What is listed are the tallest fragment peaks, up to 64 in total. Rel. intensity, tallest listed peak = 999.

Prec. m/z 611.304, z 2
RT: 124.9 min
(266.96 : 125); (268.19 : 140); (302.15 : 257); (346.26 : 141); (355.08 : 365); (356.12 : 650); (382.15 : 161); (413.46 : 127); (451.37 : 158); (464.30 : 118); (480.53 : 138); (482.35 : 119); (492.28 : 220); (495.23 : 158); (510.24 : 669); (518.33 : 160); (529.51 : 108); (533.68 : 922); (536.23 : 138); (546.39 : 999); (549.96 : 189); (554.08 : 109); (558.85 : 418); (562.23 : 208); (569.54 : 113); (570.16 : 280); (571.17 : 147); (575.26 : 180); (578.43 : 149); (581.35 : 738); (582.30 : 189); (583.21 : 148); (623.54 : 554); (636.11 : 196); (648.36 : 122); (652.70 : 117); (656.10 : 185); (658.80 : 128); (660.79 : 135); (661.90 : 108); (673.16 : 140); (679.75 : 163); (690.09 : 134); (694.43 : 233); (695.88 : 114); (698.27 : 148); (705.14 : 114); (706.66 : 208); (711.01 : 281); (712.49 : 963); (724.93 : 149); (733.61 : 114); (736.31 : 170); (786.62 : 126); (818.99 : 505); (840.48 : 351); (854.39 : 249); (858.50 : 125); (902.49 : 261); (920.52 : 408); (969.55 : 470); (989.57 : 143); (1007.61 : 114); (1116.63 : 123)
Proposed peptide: DVSPSLLQEFS, firm, 99%
Modifications: none
Formula: C54H84N12O20
Calculated monoisotopic mass: 1220.5925 Da
Bonds covered: 7 of 10
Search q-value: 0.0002
From protein: Histidine protein methyltransferase 1 (SPAC1071.05, Q9UTQ8)
Residues: 195-205
Species: Schizosaccharomyces pombe
Neutral mass: 1220.593 Da
Residues whose order the peaks leave open: D1-V2, P4-S5
Ion assignments:
  712.49 b7
  581.35 b6-H2O
  510.24 y4
  969.55 b9
  920.52 y8
  840.48 b8
  902.49 y8-H2O
  302.15 b3
  694.43 b7-H2O
  492.28 y4-H2O
  582.30 b6-H2O isotope
  736.31 y6
  382.15 y3
  989.57 y9-H2O
  1116.63 b10
  1007.61 y9

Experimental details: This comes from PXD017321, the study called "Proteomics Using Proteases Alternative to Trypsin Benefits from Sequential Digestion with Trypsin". Sample species: Schizosaccharomyces pombe OY26. Cells lysed in RIPA with protease inhibitors, short in-gel run on 4-12% Bis-Tris gel, reduction/alkylation, in-gel digestion (AspN or GluC, 16 h), C18 StageTip desalting; nanoLC C18 110 min gradient, Orbitrap Elite, top-20 CID in ion trap. Conditions of this sample: strain: oy26; material: whole cell lysate; extract: in-gel digest with AspN. Peptides were generated by digestion with Asp-N. The instrument in this experiment was LTQ Orbitrap Elite; ions were fragmented by CID. Fragments were measured at unit resolution, so match them within 0.5 m/z.